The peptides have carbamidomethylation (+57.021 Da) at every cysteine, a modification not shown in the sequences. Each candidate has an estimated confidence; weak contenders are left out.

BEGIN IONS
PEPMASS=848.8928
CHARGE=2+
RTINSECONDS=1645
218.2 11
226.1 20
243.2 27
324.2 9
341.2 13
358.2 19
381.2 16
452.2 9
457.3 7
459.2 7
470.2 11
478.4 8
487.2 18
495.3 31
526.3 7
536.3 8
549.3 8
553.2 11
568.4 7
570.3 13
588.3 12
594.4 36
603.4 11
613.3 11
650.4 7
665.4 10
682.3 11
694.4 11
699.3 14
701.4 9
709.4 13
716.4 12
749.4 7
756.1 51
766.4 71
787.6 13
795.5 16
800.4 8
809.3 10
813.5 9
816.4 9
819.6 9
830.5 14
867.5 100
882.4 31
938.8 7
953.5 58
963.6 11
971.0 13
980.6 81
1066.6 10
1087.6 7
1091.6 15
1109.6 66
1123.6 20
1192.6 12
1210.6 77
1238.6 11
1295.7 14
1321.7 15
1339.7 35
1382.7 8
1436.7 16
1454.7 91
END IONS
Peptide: NQDETELTGDVNYAK
Reliability: probable, 90%
Modified residues: none | Calculated monoisotopic mass: 1695.7588 Da | Precursor mass error: +7.2 ppm | Backbone bonds with an ion: 12 of 14 | Measured neutral mass: 1695.771 Da
Peak annotations: 867.5 (y8); 1454.7 (y13); 980.6 (y9); 1210.6 (y11); 766.4 (y7); 1109.6 (y10); 594.4 (y5); 1339.7 (y12); 495.3 (y4); 243.2 (b2); 226.1 (b2-NH3); 358.2 (b3); 487.2 (b4); 1436.7 (y13-H2O); 381.2 (y3); 1091.6 (y10-H2O); 1321.7 (y12-H2O); 830.5 (b7); 699.3 (b6-H2O); 341.2 (b3-NH3); 709.4 (y6); 570.3 (b5-H2O); 1192.6 (y11-H2O); 588.3 (b5); 963.6 (y9-NH3); 218.2 (y2); 470.2 (b4-NH3); 459.2 (a4); 749.4 (y7-NH3)

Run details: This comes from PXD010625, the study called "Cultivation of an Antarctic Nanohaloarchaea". Cell pellet bead-beaten in RIPA buffer; proteins separated on 3-8% Tris-acetate gel, silver-stained, sliced by size range, reduced, alkylated, trypsin-digested in gel; nanoLC-MS/MS on Orbitrap Fusion Lumos. The sample: run type: fraction series; organism: Candidatus Nanohaloarchaeum antarcticus with Halorubrum lacusprofundi (enrichment co-culture); material: cells (whole cell protein extract); extract: SDS-PAGE gel slice, in-gel trypsin digest; fraction: gel slice 95-175 kDa. Digestion of the proteins employed trypsin. Instrument for these spectra: Orbitrap Fusion Lumos. The fragment scans are low resolution (about ±0.5 m/z).